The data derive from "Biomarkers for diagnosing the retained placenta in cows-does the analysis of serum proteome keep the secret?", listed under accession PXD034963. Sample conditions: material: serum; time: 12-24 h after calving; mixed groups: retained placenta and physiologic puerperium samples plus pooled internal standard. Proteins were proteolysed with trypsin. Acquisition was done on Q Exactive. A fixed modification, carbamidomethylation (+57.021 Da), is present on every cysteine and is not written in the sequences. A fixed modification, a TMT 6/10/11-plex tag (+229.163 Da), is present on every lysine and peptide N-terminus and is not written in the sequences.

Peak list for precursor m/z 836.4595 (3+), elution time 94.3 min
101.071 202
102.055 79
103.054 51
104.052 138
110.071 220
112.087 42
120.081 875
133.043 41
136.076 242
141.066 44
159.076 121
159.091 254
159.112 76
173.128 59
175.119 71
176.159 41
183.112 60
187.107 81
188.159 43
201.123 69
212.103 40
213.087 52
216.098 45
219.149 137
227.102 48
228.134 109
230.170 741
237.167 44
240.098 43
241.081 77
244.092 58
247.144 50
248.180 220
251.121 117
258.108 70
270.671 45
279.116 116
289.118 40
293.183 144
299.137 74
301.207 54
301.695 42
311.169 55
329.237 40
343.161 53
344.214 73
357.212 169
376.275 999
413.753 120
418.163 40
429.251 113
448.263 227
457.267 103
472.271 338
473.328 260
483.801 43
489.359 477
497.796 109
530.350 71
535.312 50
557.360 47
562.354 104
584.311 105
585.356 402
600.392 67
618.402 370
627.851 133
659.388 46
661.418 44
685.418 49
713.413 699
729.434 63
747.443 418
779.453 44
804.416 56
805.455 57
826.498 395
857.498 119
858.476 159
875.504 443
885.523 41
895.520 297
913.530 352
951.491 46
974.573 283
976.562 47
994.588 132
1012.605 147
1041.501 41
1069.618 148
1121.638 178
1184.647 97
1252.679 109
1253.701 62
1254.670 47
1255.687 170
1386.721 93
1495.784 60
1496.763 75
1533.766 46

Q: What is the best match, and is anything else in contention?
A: NQLQLSVGN[+0.9840]AMFVQEELK
Match confidence: 0.98

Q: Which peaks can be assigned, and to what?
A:
y1+ 376.275
F immonium 120.081
intact tag 230.170
b4+ 713.413
y2+ 489.359
y5+ 875.504
y4+ 747.443
b3+ 585.356
b5+ 826.498
y3+ 618.402
b6+ 913.530
b2+ 472.271
b6-H2O+ 895.520
y6+ 974.573
Q immonium 101.071
y7+ 1121.638
b10+ 1255.687
int. LSVG 357.212
y5-NH3+ 858.476
b8+ 1069.618
b7+ 1012.605
M immonium 104.052
int. FV-CO 219.149
b7-H2O+ 994.588
y5-H2O+ 857.498
int. MF-CO 251.121
int. MF 279.116
y5-H2O++ 429.251
int. VQ 228.134
y8+ 1252.679
b9+ 1184.647
b11+ 1386.721
int. SV 187.107
E immonium 102.055
int. SV-CO 159.112
b1+ 344.214
int. QE 258.108
int. LS 201.123
y3-H2O+ 600.392
y4-H2O+ 729.434
int. LS-H2O 183.112
int. LS-CO 173.128
int. GN[+0.9840]A 244.092
int. VGN[+0.9840]A 343.161
int. FV 247.144
a4+ 685.418
a3+ 557.360
int. QE-H2O 240.098

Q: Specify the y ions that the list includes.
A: y1, y2, y3, y4, y5, y6, y7 and y8.

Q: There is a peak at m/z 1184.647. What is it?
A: The ion b9+ accounts for m/z 1184.647: the first 9 residues (NQLQLSVGN), charge 1+.

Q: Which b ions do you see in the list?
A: b1, b2, b3, b4, b5, b6, b7, b8, b9, b10 and b11.

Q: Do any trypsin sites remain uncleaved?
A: Missed cleavages: none.